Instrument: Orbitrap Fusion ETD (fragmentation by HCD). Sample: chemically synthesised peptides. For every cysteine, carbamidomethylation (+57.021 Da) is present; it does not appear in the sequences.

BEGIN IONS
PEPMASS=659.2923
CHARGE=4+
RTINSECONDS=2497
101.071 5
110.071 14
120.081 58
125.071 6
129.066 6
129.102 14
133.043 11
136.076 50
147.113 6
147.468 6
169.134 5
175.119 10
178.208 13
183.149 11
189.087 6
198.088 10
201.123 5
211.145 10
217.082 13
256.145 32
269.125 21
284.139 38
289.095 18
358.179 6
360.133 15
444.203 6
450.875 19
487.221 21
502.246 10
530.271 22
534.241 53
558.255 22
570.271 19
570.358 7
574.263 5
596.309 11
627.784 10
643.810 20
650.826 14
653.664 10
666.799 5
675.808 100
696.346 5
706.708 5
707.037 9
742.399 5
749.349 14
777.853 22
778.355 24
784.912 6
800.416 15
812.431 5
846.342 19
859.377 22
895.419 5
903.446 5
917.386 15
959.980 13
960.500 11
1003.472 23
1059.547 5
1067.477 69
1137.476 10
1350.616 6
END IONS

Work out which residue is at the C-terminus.
Lysine, K.

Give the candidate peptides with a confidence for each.
1) AGCAPLM(ox)EAYGFPWPEM(ox)LHCHK (prob. 99%)

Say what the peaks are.
a2	101.071
imm. H	110.071
imm. F	120.081
b2	129.066
y1-H2O	129.102
imm. C(cam)	133.043
imm. Y	136.076
y1	147.113
internal PL-CO	183.149
internal PL	211.145
internal PW-CO	256.145
internal PW	284.139
b3	289.095
internal PLM(ox)	358.179
b4	360.133
y3	444.203
y10+++	450.875
internal PLM(ox)E	487.221
y8-CH4SO++	502.246
y8++	534.241
internal PLM(ox)EA	558.255
b6	570.271
y10-CH4SO++	643.810
y10-H2O++	666.799
y10++	675.808
y11++	749.349
y12++	777.853
y12++ 13C	778.355
b8	846.342
y13++	859.377
b9	917.386
y8-CH4SO	1003.472
y8	1067.477
b11	1137.476
y10	1350.616

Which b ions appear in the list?
b2, b3, b4, b6, b8, b9 and b11.

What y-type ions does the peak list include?
y1, y3, y8, y10, y11, y12 and y13.